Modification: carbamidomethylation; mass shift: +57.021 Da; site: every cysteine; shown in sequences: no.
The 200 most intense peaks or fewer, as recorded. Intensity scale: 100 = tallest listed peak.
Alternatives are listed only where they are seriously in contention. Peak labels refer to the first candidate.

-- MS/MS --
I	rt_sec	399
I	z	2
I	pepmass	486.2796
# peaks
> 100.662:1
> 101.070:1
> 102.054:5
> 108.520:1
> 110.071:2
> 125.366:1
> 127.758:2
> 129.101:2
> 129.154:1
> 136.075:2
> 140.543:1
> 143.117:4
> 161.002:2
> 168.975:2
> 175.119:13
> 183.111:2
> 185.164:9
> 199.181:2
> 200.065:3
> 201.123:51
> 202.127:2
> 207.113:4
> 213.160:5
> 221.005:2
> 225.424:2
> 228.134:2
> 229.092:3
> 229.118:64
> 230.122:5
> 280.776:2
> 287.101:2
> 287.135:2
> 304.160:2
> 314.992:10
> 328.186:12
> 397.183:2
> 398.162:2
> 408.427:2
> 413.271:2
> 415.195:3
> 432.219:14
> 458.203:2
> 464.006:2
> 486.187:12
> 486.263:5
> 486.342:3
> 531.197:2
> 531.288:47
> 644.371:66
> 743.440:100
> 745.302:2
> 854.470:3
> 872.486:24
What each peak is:
* 101.070 = Q immonium
* 102.054 = E immonium
* 175.119 = y1
* 185.164 = int. VI-CO
* 201.123 = a2
* 202.127 = a2 iso1
* 213.160 = int. VI
* 228.134 = int. VQ
* 229.118 = b2
* 230.122 = b2 iso1
* 287.135 = y2-NH3
* 304.160 = y2
* 328.186 = b3
* 415.195 = y3-NH3
* 432.219 = y3
* 531.288 = y4
* 644.371 = y5
* 743.440 = y6
* 854.470 = y7-H2O
* 872.486 = y7
Potential peptides:
1. VEVIVQER (99%)
PTMs: none; Mass error: -0.1 ppm

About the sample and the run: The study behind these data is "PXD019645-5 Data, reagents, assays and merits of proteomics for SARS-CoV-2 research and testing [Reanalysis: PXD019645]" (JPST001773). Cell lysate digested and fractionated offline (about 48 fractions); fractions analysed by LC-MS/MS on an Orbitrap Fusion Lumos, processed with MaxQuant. The digestion used trypsin. For these measurements the instrument was Orbitrap Fusion Lumos.